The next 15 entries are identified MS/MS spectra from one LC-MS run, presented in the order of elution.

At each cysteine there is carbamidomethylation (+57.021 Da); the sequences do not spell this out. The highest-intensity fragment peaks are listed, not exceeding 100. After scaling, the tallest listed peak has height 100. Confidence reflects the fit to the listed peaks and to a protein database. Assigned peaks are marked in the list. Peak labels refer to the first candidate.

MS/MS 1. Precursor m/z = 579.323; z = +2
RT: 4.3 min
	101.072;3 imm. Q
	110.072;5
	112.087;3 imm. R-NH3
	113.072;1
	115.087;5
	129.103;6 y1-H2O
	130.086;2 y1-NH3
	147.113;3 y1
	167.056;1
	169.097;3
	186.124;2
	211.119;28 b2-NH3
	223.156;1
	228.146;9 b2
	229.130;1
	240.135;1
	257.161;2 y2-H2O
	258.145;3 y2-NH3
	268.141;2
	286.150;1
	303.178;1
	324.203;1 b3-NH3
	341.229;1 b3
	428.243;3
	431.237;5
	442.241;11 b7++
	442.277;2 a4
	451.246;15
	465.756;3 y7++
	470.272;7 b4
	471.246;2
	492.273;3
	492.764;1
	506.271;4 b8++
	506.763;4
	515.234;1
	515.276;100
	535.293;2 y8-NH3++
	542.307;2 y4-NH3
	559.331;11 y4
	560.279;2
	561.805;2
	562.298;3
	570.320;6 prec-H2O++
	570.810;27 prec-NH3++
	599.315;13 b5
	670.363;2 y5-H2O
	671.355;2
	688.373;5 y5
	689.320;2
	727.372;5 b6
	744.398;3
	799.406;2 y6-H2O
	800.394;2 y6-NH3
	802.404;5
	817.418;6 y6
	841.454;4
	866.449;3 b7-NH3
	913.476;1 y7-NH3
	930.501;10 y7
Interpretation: ARIEEQRQK
Chance of being right: 99%
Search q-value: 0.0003

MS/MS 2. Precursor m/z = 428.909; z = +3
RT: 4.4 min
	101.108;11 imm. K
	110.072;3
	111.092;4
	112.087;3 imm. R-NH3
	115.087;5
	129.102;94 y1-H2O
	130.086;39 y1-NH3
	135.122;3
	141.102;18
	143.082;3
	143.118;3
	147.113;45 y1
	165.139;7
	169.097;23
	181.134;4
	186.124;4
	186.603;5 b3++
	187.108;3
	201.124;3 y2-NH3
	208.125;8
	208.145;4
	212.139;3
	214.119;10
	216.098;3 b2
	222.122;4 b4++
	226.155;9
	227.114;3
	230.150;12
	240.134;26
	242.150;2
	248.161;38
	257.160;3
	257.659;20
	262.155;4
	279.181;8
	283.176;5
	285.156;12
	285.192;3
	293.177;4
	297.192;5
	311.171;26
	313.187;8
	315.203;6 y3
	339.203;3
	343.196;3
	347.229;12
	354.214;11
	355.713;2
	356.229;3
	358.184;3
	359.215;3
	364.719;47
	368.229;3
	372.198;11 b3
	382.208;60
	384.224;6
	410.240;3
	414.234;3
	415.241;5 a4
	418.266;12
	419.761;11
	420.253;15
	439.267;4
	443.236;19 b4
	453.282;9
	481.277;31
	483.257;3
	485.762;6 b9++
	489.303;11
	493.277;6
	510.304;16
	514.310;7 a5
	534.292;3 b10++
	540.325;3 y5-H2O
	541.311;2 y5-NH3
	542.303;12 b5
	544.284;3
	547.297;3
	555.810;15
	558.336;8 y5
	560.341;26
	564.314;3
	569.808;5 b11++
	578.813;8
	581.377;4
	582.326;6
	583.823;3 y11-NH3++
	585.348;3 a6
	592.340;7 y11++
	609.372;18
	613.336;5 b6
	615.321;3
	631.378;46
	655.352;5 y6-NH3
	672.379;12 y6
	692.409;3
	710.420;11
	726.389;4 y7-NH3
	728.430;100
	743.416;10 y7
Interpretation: TNRAVANSRPAK
Chance of being right: 99%
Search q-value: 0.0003
Likely co-fragmented peptide: KPAAAAVTK [z=2] - b2 226.155, y2 248.161, b3 297.192, y3 347.229, b4 368.229, y4 418.266, b5 439.267, y5 489.303, b6 510.304, y6 560.341, b7 609.372, y7 631.378, b8 710.420, y8 728.430

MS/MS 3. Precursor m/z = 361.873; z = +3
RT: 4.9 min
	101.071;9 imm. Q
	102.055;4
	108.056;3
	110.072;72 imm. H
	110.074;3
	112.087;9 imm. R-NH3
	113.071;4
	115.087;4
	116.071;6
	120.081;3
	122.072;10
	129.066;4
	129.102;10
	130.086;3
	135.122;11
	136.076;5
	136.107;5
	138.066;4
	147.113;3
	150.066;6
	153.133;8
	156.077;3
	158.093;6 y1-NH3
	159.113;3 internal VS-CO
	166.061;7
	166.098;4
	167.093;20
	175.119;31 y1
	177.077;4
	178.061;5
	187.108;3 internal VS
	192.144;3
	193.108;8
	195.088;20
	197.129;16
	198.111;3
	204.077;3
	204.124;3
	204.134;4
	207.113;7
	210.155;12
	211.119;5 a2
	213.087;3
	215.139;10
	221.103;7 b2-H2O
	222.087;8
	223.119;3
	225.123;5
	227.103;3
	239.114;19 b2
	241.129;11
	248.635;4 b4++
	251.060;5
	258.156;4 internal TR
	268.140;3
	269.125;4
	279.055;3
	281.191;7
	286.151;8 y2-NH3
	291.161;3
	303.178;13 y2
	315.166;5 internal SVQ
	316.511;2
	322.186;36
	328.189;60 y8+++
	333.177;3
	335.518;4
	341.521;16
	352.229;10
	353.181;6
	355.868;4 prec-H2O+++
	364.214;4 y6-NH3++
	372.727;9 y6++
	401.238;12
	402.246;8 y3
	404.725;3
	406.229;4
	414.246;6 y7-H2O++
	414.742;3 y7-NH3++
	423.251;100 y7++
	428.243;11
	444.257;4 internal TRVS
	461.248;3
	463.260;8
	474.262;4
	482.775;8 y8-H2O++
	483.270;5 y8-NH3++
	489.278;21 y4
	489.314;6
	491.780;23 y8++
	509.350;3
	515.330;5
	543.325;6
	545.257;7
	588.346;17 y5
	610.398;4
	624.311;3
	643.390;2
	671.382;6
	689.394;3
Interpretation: THTRVSVQR
Chance of being right: 99%
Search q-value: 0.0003

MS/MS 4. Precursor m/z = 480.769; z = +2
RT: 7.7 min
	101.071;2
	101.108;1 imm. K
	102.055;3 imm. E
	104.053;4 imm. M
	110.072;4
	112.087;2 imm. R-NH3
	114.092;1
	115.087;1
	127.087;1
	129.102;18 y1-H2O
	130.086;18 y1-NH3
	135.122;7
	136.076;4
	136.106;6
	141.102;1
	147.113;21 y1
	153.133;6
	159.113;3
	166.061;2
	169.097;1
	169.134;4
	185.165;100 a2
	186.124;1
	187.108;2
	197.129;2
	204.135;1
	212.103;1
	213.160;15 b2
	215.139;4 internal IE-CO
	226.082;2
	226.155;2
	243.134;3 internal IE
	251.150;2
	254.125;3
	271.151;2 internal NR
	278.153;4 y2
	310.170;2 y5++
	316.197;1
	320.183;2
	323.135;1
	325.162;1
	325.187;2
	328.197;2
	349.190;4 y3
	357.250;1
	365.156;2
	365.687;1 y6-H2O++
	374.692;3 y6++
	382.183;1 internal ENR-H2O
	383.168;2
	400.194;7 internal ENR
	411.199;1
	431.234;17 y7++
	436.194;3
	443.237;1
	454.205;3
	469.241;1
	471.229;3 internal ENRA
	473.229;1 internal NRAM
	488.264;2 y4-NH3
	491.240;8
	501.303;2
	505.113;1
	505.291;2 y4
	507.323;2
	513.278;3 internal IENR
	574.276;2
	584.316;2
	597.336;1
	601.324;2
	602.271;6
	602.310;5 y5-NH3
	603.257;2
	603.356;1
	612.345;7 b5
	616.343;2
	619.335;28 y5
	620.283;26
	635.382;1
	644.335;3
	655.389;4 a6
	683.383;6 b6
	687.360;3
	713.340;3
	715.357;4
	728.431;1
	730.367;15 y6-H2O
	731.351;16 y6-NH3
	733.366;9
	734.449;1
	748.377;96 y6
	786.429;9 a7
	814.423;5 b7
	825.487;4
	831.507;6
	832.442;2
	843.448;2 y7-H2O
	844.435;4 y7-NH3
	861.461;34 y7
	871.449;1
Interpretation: VIENRAMK
Chance of being right: 99%
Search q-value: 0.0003

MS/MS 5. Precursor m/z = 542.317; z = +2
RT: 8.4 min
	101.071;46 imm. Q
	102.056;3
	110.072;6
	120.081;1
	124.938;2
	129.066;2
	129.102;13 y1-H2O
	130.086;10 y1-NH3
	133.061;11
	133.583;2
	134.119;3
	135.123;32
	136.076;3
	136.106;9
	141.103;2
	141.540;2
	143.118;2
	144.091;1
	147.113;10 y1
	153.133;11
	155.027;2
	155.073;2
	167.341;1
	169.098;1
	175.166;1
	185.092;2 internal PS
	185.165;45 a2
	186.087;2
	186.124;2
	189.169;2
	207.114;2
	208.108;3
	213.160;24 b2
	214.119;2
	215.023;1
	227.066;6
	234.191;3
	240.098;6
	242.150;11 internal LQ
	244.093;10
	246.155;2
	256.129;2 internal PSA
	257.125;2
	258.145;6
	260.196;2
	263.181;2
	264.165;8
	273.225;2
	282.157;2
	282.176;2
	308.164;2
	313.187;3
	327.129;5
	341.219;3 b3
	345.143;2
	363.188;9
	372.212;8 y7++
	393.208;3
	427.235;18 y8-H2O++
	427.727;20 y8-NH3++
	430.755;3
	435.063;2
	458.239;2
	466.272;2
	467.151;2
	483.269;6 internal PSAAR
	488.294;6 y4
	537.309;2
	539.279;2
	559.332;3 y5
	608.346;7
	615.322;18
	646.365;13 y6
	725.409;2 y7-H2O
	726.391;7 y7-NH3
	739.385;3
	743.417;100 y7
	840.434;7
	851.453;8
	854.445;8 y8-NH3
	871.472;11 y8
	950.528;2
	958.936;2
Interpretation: VLQPSAARNK
Chance of being right: 99%
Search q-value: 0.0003

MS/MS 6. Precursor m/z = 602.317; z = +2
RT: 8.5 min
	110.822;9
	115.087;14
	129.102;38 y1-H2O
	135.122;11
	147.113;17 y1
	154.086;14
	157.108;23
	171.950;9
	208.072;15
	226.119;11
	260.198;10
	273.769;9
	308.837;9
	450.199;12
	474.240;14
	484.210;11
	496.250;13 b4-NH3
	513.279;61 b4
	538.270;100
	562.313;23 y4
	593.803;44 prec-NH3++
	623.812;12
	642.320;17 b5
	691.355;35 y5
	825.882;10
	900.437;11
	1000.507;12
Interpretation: RQLDEMRQK
Chance of being right: 90%
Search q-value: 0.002

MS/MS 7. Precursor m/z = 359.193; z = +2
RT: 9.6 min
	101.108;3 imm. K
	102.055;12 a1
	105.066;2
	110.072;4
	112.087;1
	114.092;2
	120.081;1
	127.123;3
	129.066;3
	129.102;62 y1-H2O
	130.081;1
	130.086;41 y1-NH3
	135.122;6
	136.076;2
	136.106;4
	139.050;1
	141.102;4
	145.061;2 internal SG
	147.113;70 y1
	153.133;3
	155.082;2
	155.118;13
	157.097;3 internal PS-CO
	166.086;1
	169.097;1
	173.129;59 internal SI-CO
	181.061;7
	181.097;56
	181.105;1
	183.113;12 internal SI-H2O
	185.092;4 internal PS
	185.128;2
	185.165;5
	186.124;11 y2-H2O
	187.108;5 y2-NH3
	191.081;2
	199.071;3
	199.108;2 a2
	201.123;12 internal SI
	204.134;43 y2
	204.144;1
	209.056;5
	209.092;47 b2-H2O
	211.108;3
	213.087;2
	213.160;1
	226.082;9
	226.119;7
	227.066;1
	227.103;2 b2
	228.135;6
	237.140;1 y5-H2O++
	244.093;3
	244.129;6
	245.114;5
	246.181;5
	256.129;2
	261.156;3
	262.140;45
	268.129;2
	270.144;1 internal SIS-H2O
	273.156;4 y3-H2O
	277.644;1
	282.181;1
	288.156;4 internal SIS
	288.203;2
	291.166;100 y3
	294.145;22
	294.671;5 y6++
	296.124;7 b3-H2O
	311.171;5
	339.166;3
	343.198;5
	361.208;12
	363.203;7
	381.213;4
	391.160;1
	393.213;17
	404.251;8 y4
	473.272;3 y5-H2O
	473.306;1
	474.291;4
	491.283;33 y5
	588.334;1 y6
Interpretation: EPSISGK
Chance of being right: 99%
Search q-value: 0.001

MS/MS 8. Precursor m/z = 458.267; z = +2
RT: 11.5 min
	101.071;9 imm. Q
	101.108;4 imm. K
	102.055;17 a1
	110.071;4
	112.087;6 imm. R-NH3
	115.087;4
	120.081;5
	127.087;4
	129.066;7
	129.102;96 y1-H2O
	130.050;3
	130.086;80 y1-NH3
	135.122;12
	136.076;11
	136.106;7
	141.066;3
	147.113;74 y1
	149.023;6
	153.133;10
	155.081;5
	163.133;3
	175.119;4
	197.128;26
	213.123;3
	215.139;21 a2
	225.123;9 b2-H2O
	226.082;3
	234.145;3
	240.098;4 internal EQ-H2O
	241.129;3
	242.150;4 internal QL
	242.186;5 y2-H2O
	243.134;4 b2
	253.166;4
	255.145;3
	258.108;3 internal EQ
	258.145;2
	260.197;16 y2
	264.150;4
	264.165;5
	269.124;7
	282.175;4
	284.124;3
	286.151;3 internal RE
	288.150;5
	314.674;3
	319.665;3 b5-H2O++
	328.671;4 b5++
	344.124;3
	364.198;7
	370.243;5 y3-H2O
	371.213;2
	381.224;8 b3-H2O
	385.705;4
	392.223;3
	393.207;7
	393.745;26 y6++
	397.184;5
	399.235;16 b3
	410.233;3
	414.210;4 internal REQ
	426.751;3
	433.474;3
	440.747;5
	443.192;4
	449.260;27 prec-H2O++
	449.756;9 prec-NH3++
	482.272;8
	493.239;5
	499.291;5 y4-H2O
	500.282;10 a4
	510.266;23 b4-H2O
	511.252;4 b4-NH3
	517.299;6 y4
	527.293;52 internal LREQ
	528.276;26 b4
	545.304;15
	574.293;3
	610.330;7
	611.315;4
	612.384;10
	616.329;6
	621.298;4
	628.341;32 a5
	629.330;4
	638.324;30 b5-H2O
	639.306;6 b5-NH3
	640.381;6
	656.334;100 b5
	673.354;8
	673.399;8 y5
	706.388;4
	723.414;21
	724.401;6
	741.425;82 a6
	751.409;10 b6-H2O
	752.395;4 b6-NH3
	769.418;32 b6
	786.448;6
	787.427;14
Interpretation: ELREQLK
Chance of being right: 95%
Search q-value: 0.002

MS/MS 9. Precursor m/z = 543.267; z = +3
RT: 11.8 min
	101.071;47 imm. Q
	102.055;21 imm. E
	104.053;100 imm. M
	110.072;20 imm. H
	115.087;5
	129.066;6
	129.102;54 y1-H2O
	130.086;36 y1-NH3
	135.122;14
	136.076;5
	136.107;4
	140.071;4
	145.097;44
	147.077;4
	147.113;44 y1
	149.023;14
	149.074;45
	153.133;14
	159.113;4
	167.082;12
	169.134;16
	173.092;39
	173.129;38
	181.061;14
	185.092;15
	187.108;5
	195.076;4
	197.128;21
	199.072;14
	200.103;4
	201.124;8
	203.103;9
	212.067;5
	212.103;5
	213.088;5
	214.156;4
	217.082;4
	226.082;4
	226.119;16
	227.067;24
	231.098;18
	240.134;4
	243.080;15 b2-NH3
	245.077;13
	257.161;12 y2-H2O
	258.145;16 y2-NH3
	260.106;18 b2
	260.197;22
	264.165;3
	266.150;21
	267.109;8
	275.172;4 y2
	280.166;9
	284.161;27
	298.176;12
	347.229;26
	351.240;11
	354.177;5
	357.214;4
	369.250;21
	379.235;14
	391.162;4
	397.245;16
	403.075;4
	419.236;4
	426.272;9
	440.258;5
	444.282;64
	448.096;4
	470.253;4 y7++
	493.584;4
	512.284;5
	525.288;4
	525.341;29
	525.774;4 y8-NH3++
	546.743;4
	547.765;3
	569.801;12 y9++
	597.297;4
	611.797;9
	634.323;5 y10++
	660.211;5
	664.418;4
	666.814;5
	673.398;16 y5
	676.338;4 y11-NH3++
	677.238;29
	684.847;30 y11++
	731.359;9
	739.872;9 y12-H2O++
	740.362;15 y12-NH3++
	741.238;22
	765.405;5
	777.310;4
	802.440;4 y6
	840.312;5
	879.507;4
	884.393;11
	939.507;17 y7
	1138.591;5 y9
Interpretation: MQTEAQHERELQK
Chance of being right: 99%
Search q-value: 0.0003

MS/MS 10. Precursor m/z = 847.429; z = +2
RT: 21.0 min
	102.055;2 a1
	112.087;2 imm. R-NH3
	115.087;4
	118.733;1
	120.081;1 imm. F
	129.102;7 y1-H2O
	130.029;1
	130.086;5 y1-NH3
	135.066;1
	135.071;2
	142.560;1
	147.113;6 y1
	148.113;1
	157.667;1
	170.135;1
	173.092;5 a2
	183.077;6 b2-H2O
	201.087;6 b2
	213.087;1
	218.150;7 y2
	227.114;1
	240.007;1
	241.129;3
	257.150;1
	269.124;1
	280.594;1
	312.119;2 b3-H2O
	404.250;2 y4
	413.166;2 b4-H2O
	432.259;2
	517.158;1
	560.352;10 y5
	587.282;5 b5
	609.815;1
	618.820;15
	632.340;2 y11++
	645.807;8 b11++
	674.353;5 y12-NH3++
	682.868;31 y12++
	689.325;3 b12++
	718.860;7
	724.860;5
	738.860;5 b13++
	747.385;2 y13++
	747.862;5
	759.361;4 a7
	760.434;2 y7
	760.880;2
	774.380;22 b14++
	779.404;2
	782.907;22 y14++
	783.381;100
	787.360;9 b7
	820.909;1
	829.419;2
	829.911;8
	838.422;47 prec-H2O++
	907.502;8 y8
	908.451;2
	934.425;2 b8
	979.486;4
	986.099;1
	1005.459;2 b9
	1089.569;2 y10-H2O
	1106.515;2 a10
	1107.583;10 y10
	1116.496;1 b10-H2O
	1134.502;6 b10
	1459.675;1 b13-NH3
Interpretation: EAETRAEFAERSVAK
Chance of being right: 99%
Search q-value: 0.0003

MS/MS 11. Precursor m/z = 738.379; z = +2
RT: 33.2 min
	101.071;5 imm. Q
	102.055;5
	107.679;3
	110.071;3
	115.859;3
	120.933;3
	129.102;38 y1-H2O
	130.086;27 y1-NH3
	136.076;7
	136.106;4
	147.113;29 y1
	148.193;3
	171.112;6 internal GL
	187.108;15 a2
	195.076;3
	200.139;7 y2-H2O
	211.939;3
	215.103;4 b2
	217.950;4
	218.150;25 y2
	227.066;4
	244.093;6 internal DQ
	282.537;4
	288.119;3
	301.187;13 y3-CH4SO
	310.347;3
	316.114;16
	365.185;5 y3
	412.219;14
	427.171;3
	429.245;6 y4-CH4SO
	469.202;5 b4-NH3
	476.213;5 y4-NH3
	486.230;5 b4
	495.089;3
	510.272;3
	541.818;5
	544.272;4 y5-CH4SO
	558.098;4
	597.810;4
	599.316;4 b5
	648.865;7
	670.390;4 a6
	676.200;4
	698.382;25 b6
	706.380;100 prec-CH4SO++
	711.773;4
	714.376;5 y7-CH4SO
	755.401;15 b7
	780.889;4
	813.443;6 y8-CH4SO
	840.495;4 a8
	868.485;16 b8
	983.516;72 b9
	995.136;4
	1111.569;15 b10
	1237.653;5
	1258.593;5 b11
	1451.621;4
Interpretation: DVDRIVGLDQM(+15.99)AK
Chance of being right: 99%
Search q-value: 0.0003

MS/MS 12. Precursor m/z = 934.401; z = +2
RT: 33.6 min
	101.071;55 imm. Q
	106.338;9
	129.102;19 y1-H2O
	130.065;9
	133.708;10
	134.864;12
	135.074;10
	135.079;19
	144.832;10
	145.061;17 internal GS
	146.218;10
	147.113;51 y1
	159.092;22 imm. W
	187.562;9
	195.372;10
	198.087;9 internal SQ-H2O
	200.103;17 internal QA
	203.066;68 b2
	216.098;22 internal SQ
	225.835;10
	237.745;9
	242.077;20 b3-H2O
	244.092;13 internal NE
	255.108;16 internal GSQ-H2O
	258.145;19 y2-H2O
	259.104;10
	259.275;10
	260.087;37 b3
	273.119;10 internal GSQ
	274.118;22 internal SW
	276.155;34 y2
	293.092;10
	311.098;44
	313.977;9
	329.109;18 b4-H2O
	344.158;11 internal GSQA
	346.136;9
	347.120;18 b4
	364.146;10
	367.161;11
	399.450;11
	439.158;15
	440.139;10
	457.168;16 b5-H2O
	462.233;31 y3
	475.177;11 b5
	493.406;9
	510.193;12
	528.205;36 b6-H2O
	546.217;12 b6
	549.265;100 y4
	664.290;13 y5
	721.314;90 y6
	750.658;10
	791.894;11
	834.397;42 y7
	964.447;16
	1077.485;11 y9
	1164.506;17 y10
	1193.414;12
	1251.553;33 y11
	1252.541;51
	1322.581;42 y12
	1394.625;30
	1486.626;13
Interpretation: SDGSQAASSNELGDSWEK
Chance of being right: 99%
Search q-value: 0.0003

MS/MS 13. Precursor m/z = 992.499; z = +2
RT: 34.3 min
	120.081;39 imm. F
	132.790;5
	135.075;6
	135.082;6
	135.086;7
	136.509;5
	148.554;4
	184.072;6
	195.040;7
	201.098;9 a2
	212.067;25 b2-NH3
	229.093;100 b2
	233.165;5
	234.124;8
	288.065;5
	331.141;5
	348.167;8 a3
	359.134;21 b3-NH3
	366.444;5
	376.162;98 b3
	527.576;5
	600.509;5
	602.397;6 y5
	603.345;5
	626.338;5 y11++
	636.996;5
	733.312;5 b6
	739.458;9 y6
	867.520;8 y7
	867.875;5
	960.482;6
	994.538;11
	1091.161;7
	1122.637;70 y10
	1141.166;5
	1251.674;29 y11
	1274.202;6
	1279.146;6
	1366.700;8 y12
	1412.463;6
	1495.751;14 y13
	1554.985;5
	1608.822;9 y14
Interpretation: NNFLEDEPSAQHRLVSK
Chance of being right: 99%
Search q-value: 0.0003

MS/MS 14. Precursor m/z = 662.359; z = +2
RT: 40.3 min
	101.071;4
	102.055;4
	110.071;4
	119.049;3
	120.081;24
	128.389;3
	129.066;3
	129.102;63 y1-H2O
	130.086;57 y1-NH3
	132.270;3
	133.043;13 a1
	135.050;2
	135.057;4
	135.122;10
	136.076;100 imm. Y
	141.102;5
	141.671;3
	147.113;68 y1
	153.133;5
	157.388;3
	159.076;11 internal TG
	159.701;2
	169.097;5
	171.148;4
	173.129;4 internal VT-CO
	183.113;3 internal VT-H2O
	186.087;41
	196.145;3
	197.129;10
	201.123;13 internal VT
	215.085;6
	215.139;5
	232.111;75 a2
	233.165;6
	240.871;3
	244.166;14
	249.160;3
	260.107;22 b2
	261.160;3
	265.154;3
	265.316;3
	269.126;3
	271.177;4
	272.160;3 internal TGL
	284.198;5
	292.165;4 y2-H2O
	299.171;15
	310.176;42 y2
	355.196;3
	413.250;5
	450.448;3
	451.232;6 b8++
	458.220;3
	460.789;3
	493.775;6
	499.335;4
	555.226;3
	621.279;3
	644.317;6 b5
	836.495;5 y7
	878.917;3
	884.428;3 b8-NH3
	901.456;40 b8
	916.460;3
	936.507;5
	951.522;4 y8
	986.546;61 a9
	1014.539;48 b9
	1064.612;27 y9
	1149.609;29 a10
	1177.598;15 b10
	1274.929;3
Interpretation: CVIDRVTGLYK
Chance of being right: 99%
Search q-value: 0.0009

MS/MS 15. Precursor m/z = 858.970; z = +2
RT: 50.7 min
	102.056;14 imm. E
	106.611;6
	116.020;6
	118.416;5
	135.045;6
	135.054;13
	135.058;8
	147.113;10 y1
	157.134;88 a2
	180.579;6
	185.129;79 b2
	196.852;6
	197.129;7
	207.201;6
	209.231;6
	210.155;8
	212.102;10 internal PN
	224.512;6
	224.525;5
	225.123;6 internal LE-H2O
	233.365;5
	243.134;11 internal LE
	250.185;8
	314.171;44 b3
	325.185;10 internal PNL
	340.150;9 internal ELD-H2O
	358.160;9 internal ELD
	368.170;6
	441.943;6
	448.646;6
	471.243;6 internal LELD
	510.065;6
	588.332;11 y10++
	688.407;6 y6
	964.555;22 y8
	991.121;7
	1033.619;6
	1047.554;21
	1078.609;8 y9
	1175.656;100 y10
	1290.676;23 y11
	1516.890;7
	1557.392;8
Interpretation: ALELDPNLYRIGQSK
Chance of being right: 99%
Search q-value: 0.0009

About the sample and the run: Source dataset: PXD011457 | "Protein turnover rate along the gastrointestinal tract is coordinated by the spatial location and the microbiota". The sample under study is from Mus musculus. Epithelial cells were lysed in boiling SDS buffer, digested with LysC by FASP and fractionated by SAX into pH fractions. Mucus samples were prepared by FASP with guanidinium chloride. Analysis was by nanoLC-MS/MS on a Q Exactive. Recorded for this sample: treatment: germ-free. Fragmentation | HCD.